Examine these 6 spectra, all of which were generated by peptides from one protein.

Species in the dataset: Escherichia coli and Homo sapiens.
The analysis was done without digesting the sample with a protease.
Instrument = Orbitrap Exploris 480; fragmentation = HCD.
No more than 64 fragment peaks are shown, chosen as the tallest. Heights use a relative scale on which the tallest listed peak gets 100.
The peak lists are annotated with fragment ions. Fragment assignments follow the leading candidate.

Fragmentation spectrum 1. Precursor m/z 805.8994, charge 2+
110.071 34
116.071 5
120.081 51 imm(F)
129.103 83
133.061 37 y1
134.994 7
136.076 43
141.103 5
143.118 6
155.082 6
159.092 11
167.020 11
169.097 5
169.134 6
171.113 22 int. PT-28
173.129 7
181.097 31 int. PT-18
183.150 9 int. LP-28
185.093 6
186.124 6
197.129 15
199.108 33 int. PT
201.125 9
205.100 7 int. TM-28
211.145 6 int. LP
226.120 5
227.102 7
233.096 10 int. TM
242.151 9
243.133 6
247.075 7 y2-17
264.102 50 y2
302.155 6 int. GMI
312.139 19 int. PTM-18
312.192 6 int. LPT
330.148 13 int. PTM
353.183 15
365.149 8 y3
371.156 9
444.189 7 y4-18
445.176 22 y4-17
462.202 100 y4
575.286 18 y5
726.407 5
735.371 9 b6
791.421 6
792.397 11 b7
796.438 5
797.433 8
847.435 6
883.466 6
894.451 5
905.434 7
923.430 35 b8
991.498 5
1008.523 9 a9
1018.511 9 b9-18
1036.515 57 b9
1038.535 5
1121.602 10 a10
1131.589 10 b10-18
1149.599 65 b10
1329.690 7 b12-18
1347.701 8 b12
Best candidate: KTEFTQGMILPTMN 99%

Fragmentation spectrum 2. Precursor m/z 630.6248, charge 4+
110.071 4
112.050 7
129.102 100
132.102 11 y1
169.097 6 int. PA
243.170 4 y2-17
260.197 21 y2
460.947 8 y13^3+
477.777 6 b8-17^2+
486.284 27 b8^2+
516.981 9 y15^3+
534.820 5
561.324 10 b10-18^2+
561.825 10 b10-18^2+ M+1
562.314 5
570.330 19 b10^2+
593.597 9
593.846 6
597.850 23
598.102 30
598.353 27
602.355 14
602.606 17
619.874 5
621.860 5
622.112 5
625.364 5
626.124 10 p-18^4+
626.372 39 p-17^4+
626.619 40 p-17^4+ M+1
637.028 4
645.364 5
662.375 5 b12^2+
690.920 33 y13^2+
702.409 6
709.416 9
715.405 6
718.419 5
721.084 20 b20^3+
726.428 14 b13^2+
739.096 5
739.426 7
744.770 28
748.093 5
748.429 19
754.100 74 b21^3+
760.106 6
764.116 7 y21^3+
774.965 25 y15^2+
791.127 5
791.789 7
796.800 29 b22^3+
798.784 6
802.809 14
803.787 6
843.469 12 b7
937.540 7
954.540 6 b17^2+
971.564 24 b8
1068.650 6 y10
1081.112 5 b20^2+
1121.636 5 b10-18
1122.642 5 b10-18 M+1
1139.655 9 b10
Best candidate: KTEERKAKPAPSKTQARPVGVKI 99%

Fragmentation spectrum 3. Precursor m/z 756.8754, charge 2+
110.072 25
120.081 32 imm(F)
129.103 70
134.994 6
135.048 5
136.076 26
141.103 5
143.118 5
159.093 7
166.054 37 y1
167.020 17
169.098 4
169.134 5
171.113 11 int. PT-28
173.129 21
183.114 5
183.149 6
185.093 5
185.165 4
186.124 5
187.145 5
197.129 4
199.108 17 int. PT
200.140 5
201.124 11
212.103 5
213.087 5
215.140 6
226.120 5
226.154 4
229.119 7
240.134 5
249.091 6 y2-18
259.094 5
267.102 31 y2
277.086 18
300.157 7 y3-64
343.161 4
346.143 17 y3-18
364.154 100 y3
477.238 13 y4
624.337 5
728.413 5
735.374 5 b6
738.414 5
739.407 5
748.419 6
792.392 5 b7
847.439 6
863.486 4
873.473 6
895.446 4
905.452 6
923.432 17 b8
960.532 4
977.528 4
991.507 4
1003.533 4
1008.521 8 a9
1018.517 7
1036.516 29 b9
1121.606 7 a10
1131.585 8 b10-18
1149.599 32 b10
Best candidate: KTEFTQGMILPTM[Oxidation] 99%

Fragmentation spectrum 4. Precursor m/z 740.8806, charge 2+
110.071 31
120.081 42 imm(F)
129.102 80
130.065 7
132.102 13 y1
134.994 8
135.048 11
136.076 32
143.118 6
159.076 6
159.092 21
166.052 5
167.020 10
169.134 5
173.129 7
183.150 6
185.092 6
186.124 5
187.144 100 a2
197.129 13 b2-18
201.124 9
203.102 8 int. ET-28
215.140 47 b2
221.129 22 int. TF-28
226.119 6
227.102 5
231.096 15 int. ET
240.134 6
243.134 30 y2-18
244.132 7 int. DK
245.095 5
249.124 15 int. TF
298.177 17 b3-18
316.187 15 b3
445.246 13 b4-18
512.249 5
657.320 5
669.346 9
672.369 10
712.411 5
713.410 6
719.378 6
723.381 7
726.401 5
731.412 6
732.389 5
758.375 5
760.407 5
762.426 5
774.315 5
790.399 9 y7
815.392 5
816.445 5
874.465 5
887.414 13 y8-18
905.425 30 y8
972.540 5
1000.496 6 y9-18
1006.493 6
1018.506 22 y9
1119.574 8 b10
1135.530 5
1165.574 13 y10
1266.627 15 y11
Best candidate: TLTFIDKNGETEL 99%

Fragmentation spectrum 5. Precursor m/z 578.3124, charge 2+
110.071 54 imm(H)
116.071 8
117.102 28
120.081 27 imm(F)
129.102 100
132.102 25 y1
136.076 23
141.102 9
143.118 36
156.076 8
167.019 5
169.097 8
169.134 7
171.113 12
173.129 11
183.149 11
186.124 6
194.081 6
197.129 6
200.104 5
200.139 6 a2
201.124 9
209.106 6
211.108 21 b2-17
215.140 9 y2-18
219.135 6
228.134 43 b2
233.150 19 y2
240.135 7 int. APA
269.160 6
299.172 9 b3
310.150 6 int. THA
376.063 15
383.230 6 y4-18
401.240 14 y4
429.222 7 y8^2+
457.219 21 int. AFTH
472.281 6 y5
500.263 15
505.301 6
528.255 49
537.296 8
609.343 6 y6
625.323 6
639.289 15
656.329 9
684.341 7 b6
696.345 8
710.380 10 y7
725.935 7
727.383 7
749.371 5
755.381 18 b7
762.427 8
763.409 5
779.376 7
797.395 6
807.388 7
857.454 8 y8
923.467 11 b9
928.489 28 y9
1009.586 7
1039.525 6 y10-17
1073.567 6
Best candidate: VQAFTHAPATL 99%

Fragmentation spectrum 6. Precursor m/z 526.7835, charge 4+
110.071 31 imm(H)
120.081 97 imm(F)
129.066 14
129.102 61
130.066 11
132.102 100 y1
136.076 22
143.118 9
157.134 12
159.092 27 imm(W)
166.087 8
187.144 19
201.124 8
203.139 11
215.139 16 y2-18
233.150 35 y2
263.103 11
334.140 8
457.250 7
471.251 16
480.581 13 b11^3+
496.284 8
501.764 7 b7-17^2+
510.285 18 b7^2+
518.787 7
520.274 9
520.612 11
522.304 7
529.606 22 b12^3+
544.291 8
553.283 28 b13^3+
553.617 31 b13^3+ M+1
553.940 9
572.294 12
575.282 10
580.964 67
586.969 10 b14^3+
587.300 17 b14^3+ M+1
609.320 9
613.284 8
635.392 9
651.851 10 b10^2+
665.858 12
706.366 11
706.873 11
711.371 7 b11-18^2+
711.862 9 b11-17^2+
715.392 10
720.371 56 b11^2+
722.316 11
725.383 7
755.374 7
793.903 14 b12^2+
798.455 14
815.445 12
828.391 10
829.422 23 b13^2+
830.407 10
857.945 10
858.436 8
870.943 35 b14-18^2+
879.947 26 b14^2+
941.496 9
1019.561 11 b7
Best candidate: KWRFKSWPEGHFATITL 99%

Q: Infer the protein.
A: Activator of 90 kDa heat shock protein ATPase homolog 1 (AHSA1, O95433, Homo sapiens).

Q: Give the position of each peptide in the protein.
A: KTEFTQGMILPTM (156-168), KTEFTQGMILPTMN (156-169), KTEERKAKPAPSKTQARPVGVKI (182-204), VQAFTHAPATL (232-242), KWRFKSWPEGHFATITL (273-289), TLTFIDKNGETEL (288-300).

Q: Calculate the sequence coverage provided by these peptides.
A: Coverage by residue: 76 of 338 (22%).